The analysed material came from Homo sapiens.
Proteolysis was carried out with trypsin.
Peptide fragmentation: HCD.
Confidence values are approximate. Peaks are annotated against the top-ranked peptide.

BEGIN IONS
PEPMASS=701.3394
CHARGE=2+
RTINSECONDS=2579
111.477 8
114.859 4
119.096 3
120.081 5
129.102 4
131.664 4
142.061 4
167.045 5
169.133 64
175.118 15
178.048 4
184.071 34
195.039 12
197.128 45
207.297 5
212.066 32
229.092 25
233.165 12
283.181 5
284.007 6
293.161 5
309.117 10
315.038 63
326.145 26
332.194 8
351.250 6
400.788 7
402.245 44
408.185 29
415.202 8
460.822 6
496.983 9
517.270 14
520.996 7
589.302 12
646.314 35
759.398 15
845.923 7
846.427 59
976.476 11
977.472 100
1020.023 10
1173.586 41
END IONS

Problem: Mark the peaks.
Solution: y1 +R 175.118, y3 +QV 402.245, y4 +D 517.270, y5 +Q(+0.98) 646.314, y6 +L 759.398, y7 +S 846.427, y8 +M 977.472, y10 +PV 1173.586, b2 +NN 229.092, b3 +P 326.145, y7-NH3++ 415.202, b2-NH3 212.066, b3-NH3 309.117, b4-NH3 408.185, int PV-CO 169.133, int PV 197.128

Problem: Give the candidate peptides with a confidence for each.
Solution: NNPVMSLQ(+0.98)DQVR [99%]

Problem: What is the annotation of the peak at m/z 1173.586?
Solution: The ion at m/z 1173.586 is y10, corresponding to the last 10 residues (PVMSLQDQVR), charge 1+.

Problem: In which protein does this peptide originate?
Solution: Heparan sulfate 2-O-sulfotransferase 1 (HS2ST1, Q7LGA3), residues 112 to 123.